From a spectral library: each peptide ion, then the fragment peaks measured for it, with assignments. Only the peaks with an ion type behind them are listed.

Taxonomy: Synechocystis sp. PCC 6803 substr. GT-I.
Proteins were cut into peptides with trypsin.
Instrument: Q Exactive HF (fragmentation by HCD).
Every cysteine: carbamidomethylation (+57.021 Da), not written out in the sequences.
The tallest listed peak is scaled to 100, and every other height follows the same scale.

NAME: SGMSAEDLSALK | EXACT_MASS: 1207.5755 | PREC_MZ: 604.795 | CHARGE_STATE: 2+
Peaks
84.045:2 <Imm-E-H2O>
84.081:2 <Imm-K-NH3>
86.097:6 <Imm-L/I>
102.055:2 <Imm-E>
104.053:100 <Imm-M>
117.066:5 <a2>
129.102:4 <y1-H2O>
130.086:4 <y1-NH3>
131.082:3 <int. SA-CO>
145.061:9 <b2>
147.113:10 <y1>
159.076:5 <int. SA>
161.074:3 <int. GM-CO>
189.069:2 <int. GM>
191.085:5 <int. MS-CO>
201.070:2 <int. MS-H2O>
219.080:7 <int. MS>
258.091:3 <b3-H2O>
260.197:6 <y2>
276.101:13 <b3>
331.234:8 <y3>
345.123:7 <b4-H2O>
363.133:5 <b4>
403.146:2 <int. SAED>
416.159:3 <b5-H2O>
418.266:11 <y4>
434.169:2 <b5>
458.243:2 <y9-H2O(2+)>
523.763:2 <y10-H2O(2+)>
531.350:11 <y5>
532.768:2 <y10(2+)>
595.790:3 <precursor-H2O(2+)>
646.377:13 <y6>
757.407:2 <y7-H2O>
775.419:24 <y7>
846.457:30 <y8>
915.478:5 <y9-H2O>
933.488:60 <y9>
1064.527:4 <y10>
//
Reliability: 99%

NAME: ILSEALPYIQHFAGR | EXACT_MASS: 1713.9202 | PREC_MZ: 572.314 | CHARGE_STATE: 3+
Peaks
136.076:5 <Imm-Y>
173.129:2 <int. LS-CO>
175.119:2 <y1>
189.087:6 <int. SE-CO>
199.181:66 <a2>
201.087:4 <int. EA>
201.124:2 <int. LS>
211.144:1 <int. LP>
217.082:35 <int. SE>
227.176:24 <b2>
232.141:2 <y2>
233.129:7 <int. PY-CO>
261.123:14 <int. PY>
270.109:7 <int. SEA-H2O>
288.119:66 <int. SEA>
294.157:2 <y5(2+)>
296.198:1 <b3-H2O>
303.177:5 <y3>
312.155:2 <int. LSE-H2O>
314.207:2 <b3>
330.167:2 <int. LSE>
401.203:11 <int. LSEA>
414.727:5 <y7(2+)>
450.246:9 <y4>
496.261:5 <y8(2+)>
502.266:2 <int. PYIQ>
536.275:1 <y9-NH3(2+)>
544.785:65 <y9(2+)>
587.306:13 <y5>
601.328:10 <y10(2+)>
636.846:5 <y11(2+)>
698.336:2 <y6-NH3>
715.364:19 <y6>
744.884:5 <y13(2+)>
745.385:6 <y13(2+) iso1>
828.448:16 <y7>
991.511:13 <y8>
1071.538:2 <y9-NH3>
1088.564:100 <y9>
1201.656:2 <y10>
1272.689:2 <y11>
//
Reliability: 99%

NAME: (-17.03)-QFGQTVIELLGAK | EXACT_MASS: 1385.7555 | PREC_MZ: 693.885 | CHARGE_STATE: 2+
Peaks
101.071:6 <Imm-Q>
120.081:5 <Imm-F>
129.066:5 <int. GA>
129.102:6 <y1-H2O>
130.086:5 <y1-NH3>
147.113:12 <y1>
186.087:35 <int. GQ>
201.124:4 <y2-NH3>
213.160:3 <int. VI>
218.150:6 <y2>
231.113:14 <a2>
243.134:6 <int. IE>
259.108:24 <b2>
269.125:7 <int. GQT-H2O>
275.171:43 <y3>
287.135:4 <int. GQT>
288.134:7 <a3>
316.129:5 <b3>
333.156:32 <int. FGQ>
356.218:6 <int. IEL>
388.255:23 <y4>
416.194:6 <a4>
443.250:4 <int. TVIE>
444.188:14 <b4>
455.286:3 <int. VIEL>
501.339:19 <y5>
527.225:57 <b5-H2O>
527.318:5 <y10-H2O(2+)>
545.235:23 <b5>
555.831:3 <y11-H2O(2+)>
556.332:4 <y11-H2O(2+) iso1>
612.371:5 <y6-H2O>
626.293:18 <b6-H2O>
630.382:39 <y6>
644.304:4 <b6>
684.880:4 <precursor-H2O(2+)>
743.466:100 <y7>
757.387:3 <b7>
842.534:45 <y8>
868.419:3 <b8-H2O>
925.568:3 <y9-H2O>
943.582:54 <y9>
1054.616:3 <y10-NH3>
//
Reliability: 99%

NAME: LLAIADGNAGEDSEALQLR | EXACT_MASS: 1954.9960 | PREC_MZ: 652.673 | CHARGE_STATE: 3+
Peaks
157.134:16 <int. LA-CO>
159.077:6 <int. AD-CO>
175.072:3 <int. DS-CO>
175.119:30 <y1>
185.128:13 <int. LA>
187.071:17 <int. AD>
199.072:11 <int. SE-H2O>
199.181:57 <a2>
203.067:5 <int. DS>
217.082:12 <int. SE>
227.175:68 <b2>
256.166:3 <int. AIA>
287.099:8 <int. DGN>
288.203:31 <y2>
298.213:62 <b3>
300.156:5 <int. IAD>
302.099:7 <int. GED>
358.136:9 <int. ADGN>
369.250:13 <int. LAIA>
371.194:4 <int. AIAD>
373.136:4 <int. AGED>
383.303:14 <a4>
399.235:5 <y3-NH3>
411.296:11 <b4>
416.262:50 <y3>
482.334:6 <b5>
529.346:59 <y4>
597.362:7 <b6>
600.383:100 <y5>
711.415:5 <y6-H2O>
729.425:40 <y6>
768.424:12 <b8>
798.440:5 <y7-H2O>
816.458:49 <y7>
839.464:10 <b9>
913.472:8 <y8-H2O>
931.485:70 <y8>
1042.513:6 <y9-H2O>
1060.526:13 <y9>
1099.539:13 <y10-H2O>
1117.550:41 <y10>
1188.589:11 <y11>
1209.577:4 <b13-H2O>
//
Reliability: 99%